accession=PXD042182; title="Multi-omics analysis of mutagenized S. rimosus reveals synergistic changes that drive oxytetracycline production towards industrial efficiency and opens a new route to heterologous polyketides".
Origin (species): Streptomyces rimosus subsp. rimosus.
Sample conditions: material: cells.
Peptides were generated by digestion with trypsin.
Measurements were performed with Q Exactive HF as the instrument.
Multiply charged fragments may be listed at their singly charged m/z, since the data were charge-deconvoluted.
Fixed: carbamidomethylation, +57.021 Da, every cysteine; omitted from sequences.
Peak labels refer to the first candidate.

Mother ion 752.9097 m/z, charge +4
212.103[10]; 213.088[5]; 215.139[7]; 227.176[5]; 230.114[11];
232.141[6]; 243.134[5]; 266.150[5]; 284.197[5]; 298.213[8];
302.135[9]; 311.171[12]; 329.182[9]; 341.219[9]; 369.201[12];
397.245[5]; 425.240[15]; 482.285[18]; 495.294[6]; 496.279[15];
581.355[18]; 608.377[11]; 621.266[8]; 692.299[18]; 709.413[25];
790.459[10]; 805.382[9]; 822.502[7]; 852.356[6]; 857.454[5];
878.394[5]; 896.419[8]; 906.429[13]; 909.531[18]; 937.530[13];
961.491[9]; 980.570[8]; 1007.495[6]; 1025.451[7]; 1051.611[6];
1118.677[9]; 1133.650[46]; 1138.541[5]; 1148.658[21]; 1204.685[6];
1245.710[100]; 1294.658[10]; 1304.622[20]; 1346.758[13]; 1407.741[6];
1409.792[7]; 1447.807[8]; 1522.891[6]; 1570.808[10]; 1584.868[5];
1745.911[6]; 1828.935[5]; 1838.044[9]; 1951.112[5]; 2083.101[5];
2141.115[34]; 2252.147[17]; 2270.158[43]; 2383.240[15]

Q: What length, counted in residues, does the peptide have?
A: It has 29 residues.

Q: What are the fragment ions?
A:
ion	m/z
y2 +GR	232.14
y3 +H	369.20
y4 +L	482.29
y5 +V	581.36
y6 +Q	709.41
y7 +L	822.50
y8 +S	909.53
y9 +A	980.57
y10 +A	1051.61
y11 +P	1148.66
y12 +P	1245.71
y13 +T	1346.76
y14 +T	1447.81
y15 +H	1584.87
y16^2 +E	857.45
y17 +D	1828.94
y21	2141.12
y22 +E	2270.16
y23 +I	2383.24
b2 +QT	230.11
b3 +V	329.18
y22-18	2252.15
b2-18	212.10
b2-17	213.09
b3-18	311.17
b4-17	425.24
b5-18	495.29
b5-17	496.28
b6-18	608.38
b14-17	1407.74
b17-18	1745.91
int(IE-28)	215.14
int(LI)	227.18
int(IE)	243.13
int(PPA)	266.15
int(VIA)	284.20
int(IAL)	298.21
int(LQV)	341.22

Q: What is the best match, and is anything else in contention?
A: QTVIALIEGAALDEHTTPPAASLQVLHGR
Est. probability: 0.99

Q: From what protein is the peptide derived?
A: Cupin (SRIMR7_27855, A0ABY3Z856), residues 35 to 63.

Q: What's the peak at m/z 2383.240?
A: It is y23 at m/z 2383.240: the last 23 residues (IEGAALDEHTTPPAASLQVLHGR), charge 1+.